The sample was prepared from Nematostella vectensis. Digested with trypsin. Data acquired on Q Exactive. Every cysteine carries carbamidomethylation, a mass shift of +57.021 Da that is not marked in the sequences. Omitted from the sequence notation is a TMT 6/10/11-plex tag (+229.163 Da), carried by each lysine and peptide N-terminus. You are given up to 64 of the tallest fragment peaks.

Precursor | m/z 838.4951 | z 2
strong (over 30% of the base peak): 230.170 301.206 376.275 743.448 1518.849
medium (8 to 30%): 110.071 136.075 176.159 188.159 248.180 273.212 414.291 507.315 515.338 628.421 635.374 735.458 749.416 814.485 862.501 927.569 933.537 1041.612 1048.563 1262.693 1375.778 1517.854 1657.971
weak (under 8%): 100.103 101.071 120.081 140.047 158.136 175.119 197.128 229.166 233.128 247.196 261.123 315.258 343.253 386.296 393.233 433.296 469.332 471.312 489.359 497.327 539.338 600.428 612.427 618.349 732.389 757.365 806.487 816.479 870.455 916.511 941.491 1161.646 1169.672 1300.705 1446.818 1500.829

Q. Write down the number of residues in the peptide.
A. The peptide is 11 residues long.

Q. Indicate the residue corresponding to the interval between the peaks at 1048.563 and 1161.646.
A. The match is leucine or isoleucine (L/I): gap 113.083, residue mass 113.084.

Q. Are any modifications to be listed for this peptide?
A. No, there is none to report.

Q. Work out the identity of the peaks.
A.
| m/z | ion |
|---|---|
| 376.275 | y1 +K |
| 507.315 | y2 +M |
| 635.374 | y3 +Q |
| 749.416 | y4 +N |
| 862.501 | y5 +I |
| 933.537 | y6 +A |
| 1048.563 | y7 +D |
| 1161.646 | y8 +I |
| 1262.693 | y9 +T |
| 1375.778 | y10 +L |
| 301.206 | b1 +A |
| 414.291 | b2 +L |
| 515.338 | b3 +T |
| 628.421 | b4 +I |
| 743.448 | b5 +D |
| 814.485 | b6 +A |
| 927.569 | b7 +I |
| 1041.612 | b8 +N |
| 1169.672 | b9 +Q |
| 1300.705 | b10 +M |
| 618.349 | y3-NH3 |
| 732.389 | y4-NH3 |
| 916.511 | y6-NH3 |
| 497.327 | b3-H2O |
| 273.212 | a1 |
| 386.296 | a2 |
| 600.428 | a4 |
| 101.071 | immonium Q |
| 230.170 | tag ion |

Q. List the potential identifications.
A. ALTIDAINQMK - 99%

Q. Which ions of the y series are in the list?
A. y1, y2, y3, y4, y5, y6, y7, y8, y9 and y10.

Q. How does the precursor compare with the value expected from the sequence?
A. The calculated m/z comes out at 838.4945, for an error of +0.7 ppm.

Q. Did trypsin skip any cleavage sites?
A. Missed cleavages: none.

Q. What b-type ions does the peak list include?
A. b1, b2, b3, b4, b5, b6, b7, b8, b9 and b10.